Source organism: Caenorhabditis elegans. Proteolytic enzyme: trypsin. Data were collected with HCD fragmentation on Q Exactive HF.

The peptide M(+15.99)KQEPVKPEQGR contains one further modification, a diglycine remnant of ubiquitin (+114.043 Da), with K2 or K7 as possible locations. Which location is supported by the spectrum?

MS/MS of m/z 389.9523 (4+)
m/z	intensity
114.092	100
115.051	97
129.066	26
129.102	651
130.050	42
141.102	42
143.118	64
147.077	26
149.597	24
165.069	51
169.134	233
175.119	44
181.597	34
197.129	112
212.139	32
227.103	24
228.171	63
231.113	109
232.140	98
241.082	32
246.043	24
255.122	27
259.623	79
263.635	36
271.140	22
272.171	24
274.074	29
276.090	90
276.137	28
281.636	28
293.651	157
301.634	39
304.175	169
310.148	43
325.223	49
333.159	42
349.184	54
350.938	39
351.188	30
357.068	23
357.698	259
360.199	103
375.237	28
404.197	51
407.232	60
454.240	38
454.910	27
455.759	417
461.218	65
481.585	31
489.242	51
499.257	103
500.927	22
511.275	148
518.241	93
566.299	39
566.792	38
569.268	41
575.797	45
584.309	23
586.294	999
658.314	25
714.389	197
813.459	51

Ion evidence (y6++ at 357.698, y8++ at 455.759 and y6+ at 714.389) fits K2, not K7. The modification is placed on K2, which gives M(+15.99)K(+114.04)QEPVKPEQGR.

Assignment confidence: 0.99
Peak annotations: 586.294 [y5+] | 455.759 [y8++] | 357.698 [y6++] | 169.134 [int(PV-CO)] | 714.389 [y6+] | 304.175 [y8+++] | 293.651 [y5++] | 511.275 [y9-H2O++] | 197.129 [int(PV)] | 360.199 [y3+] | 232.140 [y2+] | 518.241 [b3+] | 259.623 [b3++] | 228.171 [int(VK)] | 407.232 [y7++] | 349.184 [y6-NH3++] | 489.242 [y4+] | 813.459 [y7+] | 325.223 [int(PVK)] | 575.797 [y10-NH3++] | 175.119 [y1+] | 569.268 [y5-NH3+] | 454.240 [b3-CH4SO+] | 227.103 [int(EP)] | 584.309 [y10++]